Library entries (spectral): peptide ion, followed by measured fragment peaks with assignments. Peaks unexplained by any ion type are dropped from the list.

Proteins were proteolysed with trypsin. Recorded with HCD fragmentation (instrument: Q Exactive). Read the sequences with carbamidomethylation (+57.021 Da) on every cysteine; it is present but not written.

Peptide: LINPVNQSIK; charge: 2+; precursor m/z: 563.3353
<peaks>
129.103	31 = y1-18
130.086	23 = y1-17
147.113	38 = y1
199.181	100 = a2
227.176	29 = b2
311.171	14 = int. NPV
341.219	7 = b3
347.229	6 = y3
393.231	9 = y7^2
425.216	6 = int. NPVN
439.232	8 = int. PVNQ
458.258	5 = y4-17
475.287	9 = y4
526.264	5 = int. PVNQS
572.302	9 = y5-17
589.332	24 = y5
688.401	10 = y6
785.452	43 = y7
899.495	29 = y8
</peaks>
Probability correct: 99%

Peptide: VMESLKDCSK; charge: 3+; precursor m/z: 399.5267
<peaks>
129.103	100 = y1-18
130.087	18 = y1-17
147.113	20 = y1
203.122	23 = a2
216.134	6 = y2-18
234.145	13 = y2
330.112	6 = int. MES-18
348.123	8 = int. MES
394.175	22 = y3
419.210	10 = y7^2
444.246	4 = int. SLKD
474.726	11 = y8-18^2
483.732	7 = y8^2
491.196	4 = y4-18
509.203	31 = y4
549.253	6 = y9^2
619.292	8 = y5-18
637.299	25 = y5
750.383	9 = y6
837.415	20 = y7
966.459	9 = y8
</peaks>
Probability correct: 99%

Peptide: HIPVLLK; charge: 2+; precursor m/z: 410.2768
<peaks>
129.103	36 = y1-18
130.087	28 = y1-17
147.113	33 = y1
223.156	100 = a2
251.151	55 = b2
423.297	8 = int. IPVL
569.403	27 = y5
682.488	3 = y6
</peaks>
Probability correct: 85%